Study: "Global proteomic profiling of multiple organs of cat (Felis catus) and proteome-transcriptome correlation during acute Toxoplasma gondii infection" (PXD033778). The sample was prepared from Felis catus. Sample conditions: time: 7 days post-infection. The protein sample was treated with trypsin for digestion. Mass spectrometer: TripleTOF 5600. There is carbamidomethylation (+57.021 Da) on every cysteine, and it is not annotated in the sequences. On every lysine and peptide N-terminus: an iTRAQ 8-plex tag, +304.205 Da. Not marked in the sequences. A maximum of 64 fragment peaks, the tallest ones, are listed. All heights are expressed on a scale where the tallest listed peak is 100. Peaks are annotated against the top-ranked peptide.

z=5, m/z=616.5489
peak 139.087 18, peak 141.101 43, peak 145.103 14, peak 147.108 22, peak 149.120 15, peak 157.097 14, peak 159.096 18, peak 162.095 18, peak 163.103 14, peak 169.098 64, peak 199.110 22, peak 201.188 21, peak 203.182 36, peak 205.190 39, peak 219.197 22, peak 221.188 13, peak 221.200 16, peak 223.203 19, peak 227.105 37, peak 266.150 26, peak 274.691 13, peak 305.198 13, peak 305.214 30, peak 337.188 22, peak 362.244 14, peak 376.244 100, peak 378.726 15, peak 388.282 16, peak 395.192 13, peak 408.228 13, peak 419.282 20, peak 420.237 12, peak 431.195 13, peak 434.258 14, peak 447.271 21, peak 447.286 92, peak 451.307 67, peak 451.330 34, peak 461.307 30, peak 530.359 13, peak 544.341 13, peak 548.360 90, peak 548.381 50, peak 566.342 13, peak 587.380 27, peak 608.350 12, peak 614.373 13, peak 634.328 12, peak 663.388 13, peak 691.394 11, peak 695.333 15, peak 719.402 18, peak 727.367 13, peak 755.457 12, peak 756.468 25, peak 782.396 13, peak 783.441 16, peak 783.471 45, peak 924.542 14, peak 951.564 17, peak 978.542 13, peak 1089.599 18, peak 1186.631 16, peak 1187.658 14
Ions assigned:
376.244,b1
447.286,b2
548.381,y2
783.471,b6
305.214,whole tag
266.150,int PAP
337.188,int APAP
1089.599,y7-H2O
951.564,b8
924.542,int PPKEPA
663.388,y3
431.195,int PAFD
544.341,b3
978.542,y6
274.691,y2^2
395.192,int PAPE
530.359,y2-H2O
Best candidate: AAPAPAPAPAPEPPKEPAFDPK
Confidence: high, 90%
Explained intensity: 32%
Bonds covered: 8 of 21
Protein match: EF-hand domain-containing protein (MYL4, A0ABI7XFX2)
Residues: 15-36
Species: Felis catus
Observed mass: 3077.708 Da